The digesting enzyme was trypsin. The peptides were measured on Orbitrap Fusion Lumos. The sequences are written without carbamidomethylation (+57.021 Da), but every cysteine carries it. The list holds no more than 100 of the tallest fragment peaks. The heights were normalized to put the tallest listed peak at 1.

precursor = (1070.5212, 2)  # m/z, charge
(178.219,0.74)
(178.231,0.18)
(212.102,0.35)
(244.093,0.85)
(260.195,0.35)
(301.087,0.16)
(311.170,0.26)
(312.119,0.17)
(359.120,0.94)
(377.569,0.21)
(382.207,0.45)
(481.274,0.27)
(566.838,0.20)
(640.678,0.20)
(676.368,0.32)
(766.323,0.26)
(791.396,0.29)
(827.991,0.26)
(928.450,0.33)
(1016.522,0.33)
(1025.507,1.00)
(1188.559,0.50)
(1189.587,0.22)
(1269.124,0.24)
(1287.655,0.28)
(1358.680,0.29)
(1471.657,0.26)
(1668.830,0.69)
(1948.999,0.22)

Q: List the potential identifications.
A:
* NEDIPNVAVYPHN[Deamidated]GMIDLK [confident, 98%]

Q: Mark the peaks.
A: {"212.102": "internal PN", "244.093": "b2", "260.195": "y2", "311.170": "internal PNV", "359.120": "b3", "382.207": "internal PNVA", "481.274": "internal PNVAV", "676.368": "y6", "791.396": "y7", "928.450": "y8", "1025.507": "y9", "1188.559": "y10", "1287.655": "y11", "1358.680": "y12", "1668.830": "y15"}

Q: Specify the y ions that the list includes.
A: y2, y6, y7, y8, y9, y10, y11, y12 and y15.